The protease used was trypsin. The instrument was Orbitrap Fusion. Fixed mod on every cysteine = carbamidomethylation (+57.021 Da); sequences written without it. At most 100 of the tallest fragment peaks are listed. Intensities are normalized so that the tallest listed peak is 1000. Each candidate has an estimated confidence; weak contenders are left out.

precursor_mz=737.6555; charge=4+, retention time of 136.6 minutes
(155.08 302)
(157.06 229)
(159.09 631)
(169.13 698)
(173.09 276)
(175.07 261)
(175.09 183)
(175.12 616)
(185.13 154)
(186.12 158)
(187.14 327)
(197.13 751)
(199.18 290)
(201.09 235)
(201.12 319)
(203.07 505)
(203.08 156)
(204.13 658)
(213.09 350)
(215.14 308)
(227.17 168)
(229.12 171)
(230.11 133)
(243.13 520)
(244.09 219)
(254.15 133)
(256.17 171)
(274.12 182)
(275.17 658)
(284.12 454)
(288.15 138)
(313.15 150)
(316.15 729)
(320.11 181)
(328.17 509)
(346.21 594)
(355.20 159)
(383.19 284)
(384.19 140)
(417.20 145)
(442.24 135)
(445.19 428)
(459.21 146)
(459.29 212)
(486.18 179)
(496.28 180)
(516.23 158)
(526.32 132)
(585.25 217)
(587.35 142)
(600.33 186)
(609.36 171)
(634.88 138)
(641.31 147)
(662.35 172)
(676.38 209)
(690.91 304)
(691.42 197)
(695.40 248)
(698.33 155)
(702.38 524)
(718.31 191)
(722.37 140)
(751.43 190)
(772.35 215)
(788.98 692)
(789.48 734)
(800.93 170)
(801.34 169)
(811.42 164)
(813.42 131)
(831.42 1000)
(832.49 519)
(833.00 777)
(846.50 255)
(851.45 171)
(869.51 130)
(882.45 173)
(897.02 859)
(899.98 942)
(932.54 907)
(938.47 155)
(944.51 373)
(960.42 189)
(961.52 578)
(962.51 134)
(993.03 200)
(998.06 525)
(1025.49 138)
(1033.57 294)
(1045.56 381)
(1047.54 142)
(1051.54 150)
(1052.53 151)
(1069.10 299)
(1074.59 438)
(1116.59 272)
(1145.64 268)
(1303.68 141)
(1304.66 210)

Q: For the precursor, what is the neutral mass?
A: In daltons, 2946.593, from (m/z − 1.00728) × 4.

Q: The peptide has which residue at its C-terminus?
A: R (arginine).

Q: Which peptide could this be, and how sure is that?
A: SDPDAVLLAAMAESPVLIERPLAIKGDR, very high

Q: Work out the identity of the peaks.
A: y4^3 at 159.09, a2 at 175.07, y1 at 175.12, b2 at 203.07, int(LAA) at 256.17, int(AAM) at 274.12, int(PDA) at 284.12, int(PDAV) at 383.19, b5 at 486.18, int(PDAVL) at 496.28, y14^3 at 526.32, b6 at 585.25, int(PDAVLL) at 609.36, y12^2 at 690.91, b7 at 698.33, y14^2 at 788.98, y14^2 13C at 789.48, b8 at 811.42, y15^2 at 832.49, y8 at 869.51, b9 at 882.45, y16^2 at 897.02, y17^2 at 932.54, y18^2 at 998.06, y19^2 at 1033.57, y20^2 at 1069.10
Further peaks fit a co-eluting peptide: SDLEPVMMGMATIEDQIAAGK [z=3] - y2 at 204.13, y3 at 275.17, b3 at 316.15, y4 at 346.21, b4 at 445.19, y5 at 459.29, y6 at 587.35, b6 at 641.31, y7 at 702.38, b7 at 772.35, y8 at 831.42, y9 at 944.51, b9 at 960.42, y11 at 1116.59